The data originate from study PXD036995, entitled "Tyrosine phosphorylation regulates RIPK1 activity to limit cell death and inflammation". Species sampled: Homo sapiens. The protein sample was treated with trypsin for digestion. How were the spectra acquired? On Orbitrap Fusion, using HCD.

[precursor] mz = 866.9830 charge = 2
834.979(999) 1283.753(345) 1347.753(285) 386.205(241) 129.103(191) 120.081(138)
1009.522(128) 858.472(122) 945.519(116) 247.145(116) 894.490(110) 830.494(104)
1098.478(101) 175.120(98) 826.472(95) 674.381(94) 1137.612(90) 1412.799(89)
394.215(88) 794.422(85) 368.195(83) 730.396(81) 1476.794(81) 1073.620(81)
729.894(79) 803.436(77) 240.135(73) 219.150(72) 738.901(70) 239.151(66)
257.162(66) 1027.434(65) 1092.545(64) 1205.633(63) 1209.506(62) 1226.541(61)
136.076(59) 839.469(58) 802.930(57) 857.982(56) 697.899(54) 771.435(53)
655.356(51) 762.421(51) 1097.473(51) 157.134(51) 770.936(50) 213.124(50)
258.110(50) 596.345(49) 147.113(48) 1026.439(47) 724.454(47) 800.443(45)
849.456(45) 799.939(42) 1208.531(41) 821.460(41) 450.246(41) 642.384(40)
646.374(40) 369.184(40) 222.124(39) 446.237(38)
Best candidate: KQEPIKDALM[+15.9949]LFQR
Match probability: 0.99
PTMs: oxidation on M10 | Chemical formula: C77H129N21O22S | Monoisotopic mass: 1731.9342 Da | Backbone bonds with an ion: 8 of 13 | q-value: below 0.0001 | From protein: Caspase-8 (CASP8, Q14790) | Species: Homo sapiens | Observed mass: 1731.951 Da | Order not shown by the fragments: P4-I5, A8-L11, F12-Q13
Annotated peaks:
| m/z | ion |
|---|---|
| 120.081 | imm F |
| 175.120 | y1 |
| 239.151 | b2-H2O |
| 240.135 | b2-NH3 |
| 257.162 | b2 |
| 368.195 | b3-H2O |
| 386.205 | b3 |
| 450.246 | y3 |
| 596.345 | b5 |
| 642.384 | y11-CH4SO^2+ |
| 646.374 | y5-CH4SO |
| 674.381 | y11^2+ |
| 729.894 | y12-H2O^2+ |
| 730.396 | y12-H2O^2+ M+1 |
| 738.901 | y12^2+ |
| 770.936 | y13-CH4SO^2+ |
| 771.435 | y13-CH4SO^2+ M+1 |
| 794.422 | y13-NH3^2+ |
| 802.930 | y13^2+ |
| 803.436 | y13^2+ M+1 |
| 821.460 | b7-H2O |
| 830.494 | y7-CH4SO |
| 834.979 | precursor-CH4SO^2+ |
| 839.469 | b7 |
| 858.472 | precursor-NH3^2+ |
| 894.490 | y7 |
| 945.519 | y8-CH4SO |
| 1009.522 | y8 |
| 1073.620 | y9-CH4SO |
| 1137.612 | y9 |
| 1283.753 | y11-CH4SO |
| 1347.753 | y11 |
| 1412.799 | y12-CH4SO |
| 1476.794 | y12 |